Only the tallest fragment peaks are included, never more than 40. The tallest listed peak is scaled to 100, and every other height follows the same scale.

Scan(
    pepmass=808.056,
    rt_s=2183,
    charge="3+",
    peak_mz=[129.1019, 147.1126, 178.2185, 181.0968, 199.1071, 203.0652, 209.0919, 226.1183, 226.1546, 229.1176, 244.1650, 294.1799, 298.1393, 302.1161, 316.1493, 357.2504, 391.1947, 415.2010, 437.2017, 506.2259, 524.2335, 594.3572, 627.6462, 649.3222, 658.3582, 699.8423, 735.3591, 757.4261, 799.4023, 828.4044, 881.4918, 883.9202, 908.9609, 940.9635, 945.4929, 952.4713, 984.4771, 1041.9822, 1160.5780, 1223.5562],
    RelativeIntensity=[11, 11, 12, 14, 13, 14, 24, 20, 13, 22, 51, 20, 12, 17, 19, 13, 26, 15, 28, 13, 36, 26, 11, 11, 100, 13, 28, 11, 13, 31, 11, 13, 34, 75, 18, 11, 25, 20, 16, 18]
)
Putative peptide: EPLDSPQWATHSQGMVPGM(ox)LPK
Est. probability: 98%
Mods: oxidation on M19; Chemical formula: C106H164N28O33S2; Calculated monoisotopic mass: 2421.1457 Da; Intensity explained: 86%; Observed mass: 2421.146 Da
What each peak is:
129.1019 y1-18
147.1126 y1
199.1071 a2
203.0652 internal DS
209.0919 b2-18
226.1183 internal PQ
226.1546 y2-18
229.1176 internal LD
244.1650 y2
298.1393 internal LDS-18
302.1161 internal PGM(ox)
316.1493 internal LDS
357.2504 y3
415.2010 internal PGM(ox)L
437.2017 b4-18
524.2335 b5-18
594.3572 y6-64
649.3222 y12(2+)
658.3582 y6
699.8423 y13(2+)
735.3591 y14(2+)
757.4261 y7
828.4044 y15(2+)
881.4918 y9-64
883.9202 y16-17(2+)
908.9609 y17-64(2+)
940.9635 y17(2+)
945.4929 y9
952.4713 y18-64(2+)
984.4771 y18(2+)
1041.9822 y19(2+)
1160.5780 y11

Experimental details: The sample: run type: standard; material: synthetic tryptic peptide pool. These are HCD spectra acquired on Orbitrap Fusion ETD. Source: synthetic peptides.